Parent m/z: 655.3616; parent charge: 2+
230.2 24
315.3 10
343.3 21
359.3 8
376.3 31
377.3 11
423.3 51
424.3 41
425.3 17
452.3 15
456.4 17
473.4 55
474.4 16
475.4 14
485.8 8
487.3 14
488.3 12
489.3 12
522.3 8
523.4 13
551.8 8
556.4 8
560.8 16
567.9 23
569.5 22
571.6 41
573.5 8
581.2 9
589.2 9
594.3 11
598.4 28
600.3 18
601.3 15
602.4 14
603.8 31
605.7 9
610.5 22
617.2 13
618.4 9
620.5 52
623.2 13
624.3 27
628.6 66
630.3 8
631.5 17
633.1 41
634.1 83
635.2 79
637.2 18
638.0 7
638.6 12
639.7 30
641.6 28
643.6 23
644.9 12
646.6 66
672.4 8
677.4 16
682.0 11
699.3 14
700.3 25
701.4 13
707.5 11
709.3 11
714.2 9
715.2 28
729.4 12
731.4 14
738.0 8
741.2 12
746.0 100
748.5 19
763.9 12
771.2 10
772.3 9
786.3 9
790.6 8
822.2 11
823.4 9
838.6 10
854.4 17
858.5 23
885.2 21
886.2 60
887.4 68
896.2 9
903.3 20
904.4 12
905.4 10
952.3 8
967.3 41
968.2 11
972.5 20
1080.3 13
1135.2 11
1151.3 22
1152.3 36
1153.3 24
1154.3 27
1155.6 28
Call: [TMT6plex]-ILLC[Carbamidomethyl]ENYR
P(correct): 90%
Modified residues: a TMT 6/10/11-plex tag on the N-terminus and carbamidomethylation on C4
Molecular formula: C55[13C]4H97N14[15N]O16S
Theoretical neutral mass: 1308.7063 Da
Precursor error: +1.8 ppm
Backbone bonds with an ion: 6 of 7
Protein: Probable helicase with zinc finger domain (HELZ, P42694)
Position in protein: 860-867
Order not shown by the fragments: Y7-R8
Explained peaks: 315.3 = a1, 343.3 = b1, 452.3 = y3, 456.4 = b2, 569.5 = b3, 581.2 = y4, 646.6 = precursor-H2O²⁺, 729.4 = b4, 741.2 = y5, 854.4 = y6, 858.5 = b5, 967.3 = y7, 968.2 = y7 isotope, 972.5 = b6

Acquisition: The analysed material came from Homo sapiens. Experimental condition: run type: fraction series; material: hiPSC-derived pancreatic endocrine cells and adult pancreatic islets (mixed in TMT pool); extract: basic pH reversed-phase peptide fraction. Proteins were digested with trypsin. Instrument = Orbitrap Fusion; fragmentation = CID. Low-resolution MS/MS; allow 0.5 m/z on fragment masses.